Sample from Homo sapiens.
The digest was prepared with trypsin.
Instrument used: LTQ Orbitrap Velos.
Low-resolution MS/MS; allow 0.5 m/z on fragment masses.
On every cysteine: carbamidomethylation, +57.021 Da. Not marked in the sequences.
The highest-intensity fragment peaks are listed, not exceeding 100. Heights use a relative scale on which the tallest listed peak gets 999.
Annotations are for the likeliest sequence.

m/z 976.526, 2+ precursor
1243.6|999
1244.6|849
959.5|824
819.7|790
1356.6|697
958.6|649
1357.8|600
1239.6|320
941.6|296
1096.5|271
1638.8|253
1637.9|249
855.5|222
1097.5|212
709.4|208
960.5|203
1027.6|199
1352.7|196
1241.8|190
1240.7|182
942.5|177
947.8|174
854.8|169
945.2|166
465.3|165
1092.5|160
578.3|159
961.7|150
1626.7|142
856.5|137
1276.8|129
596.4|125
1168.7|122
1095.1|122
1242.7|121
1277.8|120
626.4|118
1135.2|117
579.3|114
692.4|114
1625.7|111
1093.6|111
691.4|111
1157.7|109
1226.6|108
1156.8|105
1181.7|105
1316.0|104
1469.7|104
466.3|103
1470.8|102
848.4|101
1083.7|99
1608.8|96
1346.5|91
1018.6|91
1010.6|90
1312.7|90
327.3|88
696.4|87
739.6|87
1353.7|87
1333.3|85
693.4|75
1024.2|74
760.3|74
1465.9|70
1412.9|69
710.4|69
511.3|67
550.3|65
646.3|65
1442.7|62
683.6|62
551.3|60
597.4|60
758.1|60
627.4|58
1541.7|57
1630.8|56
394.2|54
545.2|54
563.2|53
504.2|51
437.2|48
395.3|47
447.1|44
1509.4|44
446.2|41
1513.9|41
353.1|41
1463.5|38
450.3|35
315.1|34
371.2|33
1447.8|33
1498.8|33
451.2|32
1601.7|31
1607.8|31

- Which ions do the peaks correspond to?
  y3 = 327.3; y5 = 511.3; y6 = 626.4; y10 = 1096.5; y11 = 1243.6; y12 = 1356.6; y13 = 1469.7; y15 = 1637.9; y15^2 = 819.7; b3 = 315.1; b6 = 596.4; b7 = 709.4; b8 = 856.5; b15 = 1625.7; y11-17 = 1226.6; b4-18 = 394.2; b5-18 = 465.3; b6-18 = 578.3; b7-18 = 691.4; b7-17 = 692.4; b15-18 = 1607.8; b15-17 = 1608.8; b6 13C = 597.4; y6 13C = 627.4; b7 13C = 710.4; y10 13C = 1097.5; y11 13C = 1244.6; y12 13C = 1357.8; y13 13C = 1470.8; y15 13C = 1638.8

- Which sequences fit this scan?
  ENAPAIIFIDEIDAIATK(+8) (confidence 0.99)

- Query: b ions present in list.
  b3, b6, b7, b8 and b15.